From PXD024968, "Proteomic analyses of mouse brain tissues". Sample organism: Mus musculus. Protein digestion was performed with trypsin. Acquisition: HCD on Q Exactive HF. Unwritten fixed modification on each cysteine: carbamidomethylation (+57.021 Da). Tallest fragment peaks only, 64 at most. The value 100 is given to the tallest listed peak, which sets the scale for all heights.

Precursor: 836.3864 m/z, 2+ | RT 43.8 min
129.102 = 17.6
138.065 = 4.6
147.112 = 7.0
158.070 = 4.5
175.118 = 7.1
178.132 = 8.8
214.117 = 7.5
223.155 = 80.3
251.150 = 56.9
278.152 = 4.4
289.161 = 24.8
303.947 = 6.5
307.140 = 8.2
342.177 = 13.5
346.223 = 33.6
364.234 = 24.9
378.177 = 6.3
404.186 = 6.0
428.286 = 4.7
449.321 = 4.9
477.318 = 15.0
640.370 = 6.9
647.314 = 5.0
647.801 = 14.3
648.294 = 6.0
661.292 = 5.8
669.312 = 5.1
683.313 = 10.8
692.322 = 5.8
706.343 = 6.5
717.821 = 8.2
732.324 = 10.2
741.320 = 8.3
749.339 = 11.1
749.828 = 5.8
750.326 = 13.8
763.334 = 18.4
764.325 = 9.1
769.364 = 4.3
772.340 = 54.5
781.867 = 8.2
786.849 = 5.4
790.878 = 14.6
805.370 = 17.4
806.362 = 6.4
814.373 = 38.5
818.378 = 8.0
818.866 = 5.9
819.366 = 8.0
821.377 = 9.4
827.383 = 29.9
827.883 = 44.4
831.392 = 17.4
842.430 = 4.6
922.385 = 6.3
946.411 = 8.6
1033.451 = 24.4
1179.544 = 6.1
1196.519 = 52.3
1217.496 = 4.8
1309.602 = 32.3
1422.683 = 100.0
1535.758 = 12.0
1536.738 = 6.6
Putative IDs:
1) VNQIGSVTESLQACK and a calcium ion in place of two protons (+37.947 Da), position not fixed by the fragments, very low
2) VNQIGSVTESIQACK with a calcium ion in place of two protons (+37.947 Da); the site is not settled, very low
Neutral mass: 1670.758 Da
Peak annotations, taking the likeliest candidate: 129.102: y1-H2O, 147.112: y1, 214.117: b2, 307.140: y2, 342.177: b3, 378.177: y3, 706.343: y6, 786.849: y14^2, 827.383: prec-H2O^2, 827.883: prec-NH3^2, 1217.496: y11